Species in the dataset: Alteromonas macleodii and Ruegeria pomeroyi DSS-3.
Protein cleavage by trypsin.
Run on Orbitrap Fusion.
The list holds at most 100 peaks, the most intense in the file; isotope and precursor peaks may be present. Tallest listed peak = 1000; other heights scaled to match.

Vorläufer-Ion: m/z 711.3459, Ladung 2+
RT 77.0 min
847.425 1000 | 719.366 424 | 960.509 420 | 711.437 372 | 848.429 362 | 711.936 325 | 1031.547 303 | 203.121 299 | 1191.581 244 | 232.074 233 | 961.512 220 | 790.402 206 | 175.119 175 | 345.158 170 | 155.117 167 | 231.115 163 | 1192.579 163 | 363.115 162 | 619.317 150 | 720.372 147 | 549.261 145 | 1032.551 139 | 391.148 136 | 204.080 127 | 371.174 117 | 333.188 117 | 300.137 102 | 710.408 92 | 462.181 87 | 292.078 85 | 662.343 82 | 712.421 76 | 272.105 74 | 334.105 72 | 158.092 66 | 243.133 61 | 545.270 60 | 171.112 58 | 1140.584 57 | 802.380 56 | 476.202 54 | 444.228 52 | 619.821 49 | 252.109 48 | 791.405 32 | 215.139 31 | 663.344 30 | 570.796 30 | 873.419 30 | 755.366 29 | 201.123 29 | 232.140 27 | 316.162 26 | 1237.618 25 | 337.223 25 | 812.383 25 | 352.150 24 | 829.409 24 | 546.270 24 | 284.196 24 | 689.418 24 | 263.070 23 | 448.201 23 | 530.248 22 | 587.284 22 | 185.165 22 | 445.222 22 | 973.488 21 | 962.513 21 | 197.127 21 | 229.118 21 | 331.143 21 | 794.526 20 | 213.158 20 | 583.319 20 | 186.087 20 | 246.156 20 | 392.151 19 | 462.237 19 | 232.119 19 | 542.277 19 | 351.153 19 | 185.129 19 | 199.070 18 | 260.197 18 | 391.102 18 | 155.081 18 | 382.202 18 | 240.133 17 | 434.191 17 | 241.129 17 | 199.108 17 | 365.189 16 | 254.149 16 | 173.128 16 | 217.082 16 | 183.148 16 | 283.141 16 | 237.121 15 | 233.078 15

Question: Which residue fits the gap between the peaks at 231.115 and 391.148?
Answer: Taking the difference yields 160.033, in agreement with cysteine (C) with carbamidomethylation, residue mass 160.031.

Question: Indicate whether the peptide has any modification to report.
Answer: Yes (carbamidomethylation on C3).

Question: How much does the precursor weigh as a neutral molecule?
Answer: Using (m/z − 1.00728) × 2, the mass is 1420.677 Da.

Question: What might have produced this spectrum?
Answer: VMC[Carbamidomethyl]ALGAGLSETGR
Confidence: 0.99

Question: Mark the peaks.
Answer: 175.119 is y1, 232.140 is y2, 333.188 is y3, 549.261 is y5, 662.343 is y6, 719.366 is y7, 790.402 is y8, 847.425 is y9, 960.509 is y10, 1031.547 is y11, 1191.581 is y12, 231.115 is b2, 391.148 is b3, 462.181 is b4, 158.092 is y1-NH3, 316.162 is y3-NH3, 829.409 is y9-H2O, 587.284 is y12-H2O²⁺, 203.121 is a2, 434.191 is a4, 171.112 is internal LG, 173.128 is internal LS-CO, 185.129 is internal AL, 186.087 is internal GAG, 199.070 is internal SE-H2O, 201.123 is internal LS, 204.080 is internal C[Carbamidomethyl]A-CO, 217.082 is internal SE, 232.074 is internal C[Carbamidomethyl]A, 292.078 is internal MC[Carbamidomethyl], 345.158 is internal C[Carbamidomethyl]AL, 363.115 is internal MC[Carbamidomethyl]A, 476.202 is internal MC[Carbamidomethyl]AL, 232.119 is b2+i, 233.078 is internal C[Carbamidomethyl]A+i, 392.151 is b3+i, 663.344 is y6+i, 720.372 is y7+i, 791.405 is y8+i, 848.429 is y9+i, 961.512 is y10+i, 962.513 is y10+2i, 1032.551 is y11+i, 1192.579 is y12+i